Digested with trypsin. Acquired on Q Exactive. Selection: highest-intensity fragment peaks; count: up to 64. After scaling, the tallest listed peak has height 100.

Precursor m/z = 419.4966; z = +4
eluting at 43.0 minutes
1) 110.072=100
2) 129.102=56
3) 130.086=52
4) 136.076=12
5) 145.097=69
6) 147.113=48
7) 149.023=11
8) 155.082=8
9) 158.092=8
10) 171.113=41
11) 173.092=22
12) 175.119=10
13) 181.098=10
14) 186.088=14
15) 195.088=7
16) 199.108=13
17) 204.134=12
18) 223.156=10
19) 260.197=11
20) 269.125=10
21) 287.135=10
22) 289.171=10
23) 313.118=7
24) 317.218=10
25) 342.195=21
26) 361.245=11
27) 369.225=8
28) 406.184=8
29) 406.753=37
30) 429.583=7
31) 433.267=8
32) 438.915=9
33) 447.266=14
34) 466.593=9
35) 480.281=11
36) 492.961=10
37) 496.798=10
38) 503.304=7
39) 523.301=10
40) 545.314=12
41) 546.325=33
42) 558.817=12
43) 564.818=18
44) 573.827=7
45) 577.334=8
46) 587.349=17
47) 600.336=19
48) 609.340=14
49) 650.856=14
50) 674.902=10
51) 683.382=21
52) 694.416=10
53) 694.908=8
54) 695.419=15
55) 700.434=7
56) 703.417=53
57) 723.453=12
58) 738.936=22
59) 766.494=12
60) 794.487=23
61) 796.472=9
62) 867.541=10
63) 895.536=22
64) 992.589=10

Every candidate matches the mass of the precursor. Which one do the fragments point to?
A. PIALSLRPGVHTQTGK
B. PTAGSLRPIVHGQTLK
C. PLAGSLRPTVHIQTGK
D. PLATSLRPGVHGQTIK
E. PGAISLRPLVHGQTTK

B. Ion types: b and y; matched: 2 for A, 16 for B, 9 for C, 10 for D and 3 for E.

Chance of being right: 99%
What each peak is: 147.113 = y1; 260.197 = y2; 361.245 = y3; 546.325 = y5; 895.536 = y8; 674.902 = y12++; 703.417 = y13++; 738.936 = y14++; 492.961 = y14+++; 199.108 = b2; 683.382 = b7; 342.195 = b7++; 447.266 = b9++; 992.589 = b10; 496.798 = b10++; 438.915 = b13+++; 129.102 = y1-H2O; 130.086 = y1-NH3; 694.416 = y13-H2O++; 694.908 = y13-NH3++; 181.098 = b2-H2O; 171.113 = a2; 145.097 = internal-TA-CO; 155.082 = internal-TA-H2O; 158.092 = internal-GQ-CO; 173.092 = internal-TA; 186.088 = internal-GQ; 195.088 = internal-HG; 269.125 = internal-GQT-H2O; 287.135 = internal-GQT; 110.072 = immonium H